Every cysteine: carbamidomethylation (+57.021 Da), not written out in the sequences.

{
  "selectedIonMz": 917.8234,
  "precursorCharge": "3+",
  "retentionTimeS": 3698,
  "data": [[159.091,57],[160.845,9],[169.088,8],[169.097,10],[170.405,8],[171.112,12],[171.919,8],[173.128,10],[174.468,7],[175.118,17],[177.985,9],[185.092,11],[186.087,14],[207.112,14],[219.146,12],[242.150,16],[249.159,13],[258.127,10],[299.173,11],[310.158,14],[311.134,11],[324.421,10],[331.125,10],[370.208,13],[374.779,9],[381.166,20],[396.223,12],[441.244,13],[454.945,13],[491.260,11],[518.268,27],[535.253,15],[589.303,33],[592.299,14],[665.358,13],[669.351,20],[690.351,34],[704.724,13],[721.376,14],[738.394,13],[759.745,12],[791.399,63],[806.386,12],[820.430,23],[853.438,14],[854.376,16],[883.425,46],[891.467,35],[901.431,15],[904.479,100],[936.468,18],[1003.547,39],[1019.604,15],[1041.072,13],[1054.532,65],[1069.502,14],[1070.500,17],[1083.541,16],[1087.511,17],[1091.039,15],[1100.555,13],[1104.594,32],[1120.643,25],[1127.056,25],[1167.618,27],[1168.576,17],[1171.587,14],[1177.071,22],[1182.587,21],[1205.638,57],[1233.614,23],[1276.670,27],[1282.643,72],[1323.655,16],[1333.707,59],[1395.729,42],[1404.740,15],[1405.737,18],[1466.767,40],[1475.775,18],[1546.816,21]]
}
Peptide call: GHWLGVAGGTVGLAAAGATTVLTTATNAGR - confident, 99%
Elemental formula: C119H195N37O38
Calculated monoisotopic mass: 2750.4464 Da
Intensity explained: 41%
Backbone bonds with an ion: 17 of 29
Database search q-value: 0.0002
Observed mass: 2750.448 Da
Order not shown by the fragments: G1-W3, L4-A7, G8-T10, V11-L13, T26-G29
Annotation:
  175.12 y1+
  518.27 y5+
  589.30 y6+
  690.35 y7+
  791.40 y8+
  904.48 y9+
  1003.55 y10+
  1104.59 y11+
  1333.71 y14+
  1404.74 y15+
  381.17 b3+
  721.38 b7+
  936.47 b10+
  1205.64 b13+
  1276.67 b14+
  1475.78 b17+
  738.39 b17++
  1546.82 b18+
  665.36 b15-H2O++
  186.09 internal AGG
  242.15 internal GLA
  159.09 immonium W
  1405.74 y15+ M+1

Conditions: The origin of the sample is Drosophila melanogaster. Ovaries lysed in SDS, acetone precipitated, urea denatured, reduced, alkylated, trypsin digested; biotinylated peptides enriched on streptavidin beads and eluted with acetonitrile/TFA; label-free LC-MS/MS on Orbitrap Eclipse. Recorded for this sample: material: ovary; extract: streptavidin-enriched biotinylated peptides. The proteins were cleaved with trypsin. Fragmentation: HCD; instrument: Orbitrap Eclipse.